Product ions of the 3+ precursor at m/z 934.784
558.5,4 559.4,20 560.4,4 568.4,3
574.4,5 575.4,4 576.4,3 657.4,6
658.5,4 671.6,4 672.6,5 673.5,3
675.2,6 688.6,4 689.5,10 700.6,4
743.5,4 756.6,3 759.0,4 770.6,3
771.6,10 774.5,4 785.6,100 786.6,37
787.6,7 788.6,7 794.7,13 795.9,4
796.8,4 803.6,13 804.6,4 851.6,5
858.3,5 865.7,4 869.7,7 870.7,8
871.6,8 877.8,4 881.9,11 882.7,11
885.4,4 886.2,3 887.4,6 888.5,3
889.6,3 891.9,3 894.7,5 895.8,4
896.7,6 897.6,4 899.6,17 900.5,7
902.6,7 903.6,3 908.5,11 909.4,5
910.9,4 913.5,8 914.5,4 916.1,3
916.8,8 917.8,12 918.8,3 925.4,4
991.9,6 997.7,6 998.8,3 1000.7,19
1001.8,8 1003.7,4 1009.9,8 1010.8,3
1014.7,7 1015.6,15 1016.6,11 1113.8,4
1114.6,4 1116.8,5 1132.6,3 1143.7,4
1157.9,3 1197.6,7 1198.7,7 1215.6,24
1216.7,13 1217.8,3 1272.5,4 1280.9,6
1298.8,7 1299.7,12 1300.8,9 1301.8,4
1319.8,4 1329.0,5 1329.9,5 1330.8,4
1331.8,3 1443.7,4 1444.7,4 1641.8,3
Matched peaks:
785.6	y7+
786.6	y7+ iso1
1215.6	b11+
559.4	y5+
1000.7	b18-H2O++
1015.6	b9+
794.7	y14++
1216.7	b11+ iso1
1016.6	b9+ iso1
913.5	y8+
1014.7	y9+
887.4	b8+
1116.8	b10+
560.4	y5+ iso1
1143.7	y10+
914.5	y8+ iso1
1444.7	b13+ iso1
774.5	b7+
1443.7	b13+
888.5	b8+ iso1
Suggested sequence: LEEVESSLQTVDLSEETQPEPTDVK (prob. 0.99)
Theoretical neutral mass: 2801.3342 Da | Intensity explained: 41% | Source protein: Breast carcinoma-amplified sequence 1 homolog (Bcas1, Q80YN3) | Residues: 450-474 | Measured neutral mass: 2801.330 Da

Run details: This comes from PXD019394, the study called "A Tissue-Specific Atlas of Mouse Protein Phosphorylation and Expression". The sample was taken from Mus musculus. The sample: run type: fraction series; material: brain; extract: whole proteome, in-gel tryptic digest; fraction: 7. For digestion, trypsin was used. Setup: LTQ Orbitrap, CID. The fragment scans are low resolution (about ±0.5 m/z).